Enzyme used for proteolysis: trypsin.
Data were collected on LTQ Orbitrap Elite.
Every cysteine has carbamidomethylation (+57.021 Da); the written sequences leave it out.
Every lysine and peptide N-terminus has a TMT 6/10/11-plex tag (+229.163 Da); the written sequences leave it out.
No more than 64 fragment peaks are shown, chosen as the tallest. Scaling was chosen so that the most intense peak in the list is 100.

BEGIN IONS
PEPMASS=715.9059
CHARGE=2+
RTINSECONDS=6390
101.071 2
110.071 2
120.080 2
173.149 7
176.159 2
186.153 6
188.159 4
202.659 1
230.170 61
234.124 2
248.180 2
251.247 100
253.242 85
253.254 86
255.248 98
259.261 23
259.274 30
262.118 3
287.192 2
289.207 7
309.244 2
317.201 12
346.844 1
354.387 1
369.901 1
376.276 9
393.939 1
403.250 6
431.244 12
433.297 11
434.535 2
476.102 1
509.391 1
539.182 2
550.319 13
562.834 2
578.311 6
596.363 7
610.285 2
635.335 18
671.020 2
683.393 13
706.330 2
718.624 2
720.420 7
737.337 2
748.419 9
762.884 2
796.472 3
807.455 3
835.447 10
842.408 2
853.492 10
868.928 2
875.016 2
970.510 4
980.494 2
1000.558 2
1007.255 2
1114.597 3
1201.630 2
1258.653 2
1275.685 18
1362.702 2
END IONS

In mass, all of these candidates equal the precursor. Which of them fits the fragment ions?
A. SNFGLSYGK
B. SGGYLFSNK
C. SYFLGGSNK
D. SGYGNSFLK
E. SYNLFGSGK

Answer: A

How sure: 0.99
Fragment ions: 376.276 (y1), 433.297 (y2), 596.363 (y3), 683.393 (y4), 796.472 (y5), 853.492 (y6), 1000.558 (y7), 1114.597 (y8), 317.201 (b1), 431.244 (b2), 578.311 (b3), 635.335 (b4), 748.419 (b5), 835.447 (b6), 980.494 (b7-H2O), 289.207 (a1), 403.250 (a2), 550.319 (a3), 720.420 (a5), 807.455 (a6), 120.080 (immonium F), 230.170 (whole tag)